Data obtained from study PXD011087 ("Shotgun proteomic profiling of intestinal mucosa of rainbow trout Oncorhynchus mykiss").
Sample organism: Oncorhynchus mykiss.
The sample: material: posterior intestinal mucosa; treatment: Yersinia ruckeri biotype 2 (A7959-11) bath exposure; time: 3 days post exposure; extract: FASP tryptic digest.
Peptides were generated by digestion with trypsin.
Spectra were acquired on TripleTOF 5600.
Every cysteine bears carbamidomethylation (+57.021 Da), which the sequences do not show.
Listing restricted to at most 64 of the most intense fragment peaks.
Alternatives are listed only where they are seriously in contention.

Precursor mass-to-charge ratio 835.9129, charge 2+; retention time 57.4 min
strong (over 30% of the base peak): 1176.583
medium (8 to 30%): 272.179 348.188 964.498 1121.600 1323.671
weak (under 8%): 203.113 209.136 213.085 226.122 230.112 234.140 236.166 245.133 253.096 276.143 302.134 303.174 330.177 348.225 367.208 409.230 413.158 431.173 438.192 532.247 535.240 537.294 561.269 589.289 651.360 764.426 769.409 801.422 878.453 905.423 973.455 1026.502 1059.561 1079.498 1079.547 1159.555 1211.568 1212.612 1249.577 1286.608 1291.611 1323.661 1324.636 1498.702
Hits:
#1 SLFFPDEAINQHPR, probability 0.90
Modifications: none
Molecular formula: C76H111N21O22
Theoretical neutral mass: 1669.8213 Da
Cleavages seen: 8 of 13
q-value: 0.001
Observed mass: 1669.811 Da
Order not fixed by the main ion series: S1-F3, E7-A8, I9-N10, P13-R14
Peak labels: 1176.583 y10, 964.498 y8, 348.188 b3, 272.179 y2, 537.294 y4, 1079.547 y9, 330.177 b3-18, 764.426 y6, 1159.555 y10-17, 409.230 y3, 1323.661 y11